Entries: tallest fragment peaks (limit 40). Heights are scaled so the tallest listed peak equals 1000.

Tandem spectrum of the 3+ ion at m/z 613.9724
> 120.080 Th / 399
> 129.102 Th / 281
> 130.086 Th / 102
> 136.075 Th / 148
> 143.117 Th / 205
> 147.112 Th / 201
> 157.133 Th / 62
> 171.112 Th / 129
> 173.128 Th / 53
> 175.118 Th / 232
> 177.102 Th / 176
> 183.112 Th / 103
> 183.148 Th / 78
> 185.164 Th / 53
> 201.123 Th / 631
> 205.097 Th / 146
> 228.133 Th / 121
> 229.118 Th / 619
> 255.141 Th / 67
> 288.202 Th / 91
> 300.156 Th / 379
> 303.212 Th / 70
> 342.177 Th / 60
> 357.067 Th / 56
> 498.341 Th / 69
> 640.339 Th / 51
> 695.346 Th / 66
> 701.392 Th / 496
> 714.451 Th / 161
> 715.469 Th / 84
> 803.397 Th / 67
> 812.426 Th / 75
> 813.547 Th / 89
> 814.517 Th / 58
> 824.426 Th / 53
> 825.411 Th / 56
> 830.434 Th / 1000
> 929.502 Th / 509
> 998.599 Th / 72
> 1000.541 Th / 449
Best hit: GFVFGTASSAFQHEGAVK, low
Neutral mass: 1838.895 Da
Ions assigned:
imm(F) 120.080
y1-H2O 129.102
y1-NH3 130.086
y1 147.112
a2 177.102
b2 205.097
y6 640.339
y14^2 695.346
Another precursor seems to contribute: DLAVEGNEIIR (2+), giving y1 175.118, b2 229.118, y2 288.202, b3 300.156, y6 701.392, y7 830.434, y8 929.502, y9 1000.541

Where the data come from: Sample source (organism): Arabidopsis thaliana. The enzyme used for digestion was trypsin. How were the spectra acquired? On Orbitrap Exploris 480, using HCD.